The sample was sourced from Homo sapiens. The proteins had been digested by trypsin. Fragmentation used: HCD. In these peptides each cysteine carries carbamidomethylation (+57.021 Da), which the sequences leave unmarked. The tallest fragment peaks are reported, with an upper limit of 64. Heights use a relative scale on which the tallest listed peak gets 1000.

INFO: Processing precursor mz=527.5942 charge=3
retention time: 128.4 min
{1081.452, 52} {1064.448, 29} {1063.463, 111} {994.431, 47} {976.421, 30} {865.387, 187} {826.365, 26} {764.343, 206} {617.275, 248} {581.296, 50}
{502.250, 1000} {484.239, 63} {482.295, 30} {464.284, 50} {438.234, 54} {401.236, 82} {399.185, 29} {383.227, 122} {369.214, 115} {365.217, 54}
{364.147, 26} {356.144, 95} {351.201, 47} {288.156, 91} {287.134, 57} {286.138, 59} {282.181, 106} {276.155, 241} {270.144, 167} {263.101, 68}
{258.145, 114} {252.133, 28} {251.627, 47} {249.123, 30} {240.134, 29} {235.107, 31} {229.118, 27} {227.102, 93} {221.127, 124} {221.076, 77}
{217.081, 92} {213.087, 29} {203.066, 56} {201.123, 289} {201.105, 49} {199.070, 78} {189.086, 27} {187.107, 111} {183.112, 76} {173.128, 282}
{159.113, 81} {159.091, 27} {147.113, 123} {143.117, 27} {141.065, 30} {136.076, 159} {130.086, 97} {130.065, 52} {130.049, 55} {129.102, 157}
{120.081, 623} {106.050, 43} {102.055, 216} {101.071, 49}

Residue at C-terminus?
K = lysine.

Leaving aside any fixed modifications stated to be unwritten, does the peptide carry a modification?
None.

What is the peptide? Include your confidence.
ISVTVSETFDPEEK
Certainty: very strong

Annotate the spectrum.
{"147.113": "y1", "276.155": "y2", "502.250": "y4", "251.627": "y4^2", "617.275": "y5", "764.343": "y6", "865.387": "y7", "994.431": "y8", "1081.452": "y9", "201.123": "b2", "401.236": "b4", "129.102": "y1-18", "130.086": "y1-17", "258.145": "y2-18", "484.239": "y4-18", "976.421": "y8-18", "1063.463": "y9-18", "1064.448": "y9-17", "183.112": "b2-18", "282.181": "b3-18", "383.227": "b4-18", "482.295": "b5-18", "173.128": "a2", "159.113": "SV-28 internal", "187.107": "SV internal", "189.086": "SE-28 internal", "199.070": "SE-18 internal", "213.087": "DP internal", "217.081": "SE internal", "221.127": "TF-28 internal", "227.102": "PE internal", "235.107": "FD-28 internal", "249.123": "TF internal", "263.101": "FD internal", "270.144": "SVT-18 internal", "288.156": "SVT internal", "356.144": "PEE internal", "364.147": "TFD internal", "102.055": "Imm-E", "120.081": "Imm-F"}

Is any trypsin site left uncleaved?
None were missed.

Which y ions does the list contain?
y1, y2, y4, y5, y6, y7, y8 and y9.